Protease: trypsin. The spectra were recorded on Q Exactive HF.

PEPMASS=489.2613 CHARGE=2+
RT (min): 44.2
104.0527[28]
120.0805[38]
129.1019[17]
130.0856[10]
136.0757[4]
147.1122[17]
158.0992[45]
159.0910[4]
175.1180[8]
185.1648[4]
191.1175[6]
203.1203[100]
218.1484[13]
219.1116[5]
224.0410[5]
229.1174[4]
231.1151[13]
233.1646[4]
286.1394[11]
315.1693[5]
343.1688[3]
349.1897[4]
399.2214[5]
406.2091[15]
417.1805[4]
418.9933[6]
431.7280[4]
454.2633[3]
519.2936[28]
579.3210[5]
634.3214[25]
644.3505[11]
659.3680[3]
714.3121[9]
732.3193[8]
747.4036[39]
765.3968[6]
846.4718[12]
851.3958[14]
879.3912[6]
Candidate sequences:
- MVIDLGMAK 99%
PTMs: none
Calculated mass: 976.5086 Da
Bonds covered: 8 of 8
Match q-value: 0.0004
Observed mass: 976.508 Da
Stretches of unproven order: none
Peaks accounted for: immonium M (104.0527) | y1-H2O (129.1019) | y1-NH3 (130.0856) | y1 (147.1122) | a2 (203.1203) | y2 (218.1484) | internal ID (229.1174) | b2 (231.1151) | internal DLG (286.1394) | y3 (349.1897) | internal IDLG (399.2214) | y4 (406.2091) | internal DLGM (417.1805) | y5 (519.2936) | y6 (634.3214) | y7 (747.4036) | y8 (846.4718)